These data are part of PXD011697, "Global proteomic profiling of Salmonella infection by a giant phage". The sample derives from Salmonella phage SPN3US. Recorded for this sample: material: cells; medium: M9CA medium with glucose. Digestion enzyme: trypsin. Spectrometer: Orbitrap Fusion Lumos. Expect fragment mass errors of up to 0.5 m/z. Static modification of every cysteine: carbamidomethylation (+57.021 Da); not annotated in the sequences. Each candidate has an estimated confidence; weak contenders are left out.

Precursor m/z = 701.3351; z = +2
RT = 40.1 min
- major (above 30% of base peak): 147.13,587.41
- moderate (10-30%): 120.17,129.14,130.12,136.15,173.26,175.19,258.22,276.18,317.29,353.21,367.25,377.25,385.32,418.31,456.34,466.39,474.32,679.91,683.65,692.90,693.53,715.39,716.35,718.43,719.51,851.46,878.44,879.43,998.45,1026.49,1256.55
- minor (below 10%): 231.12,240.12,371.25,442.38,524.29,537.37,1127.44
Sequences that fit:
* TVRDENYFTEK [very high]
Mods: none
Molecular formula: C61H92N16O22
Calculated monoisotopic mass: 1400.6572 Da
Share of listed intensity explained: 31%
Backbone bonds with an ion: 5 of 10
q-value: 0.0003
Order taken from the database: T1-N6
Explained peaks: Imm-F at 120.17; y1-18 at 129.14; Imm-Y at 136.15; y1 at 147.13; a2 at 173.26; y2-18 at 258.22; y2 at 276.18; y3 at 377.25; y4 at 524.29; b6 at 715.39; b6 13C at 716.35; b7 at 878.44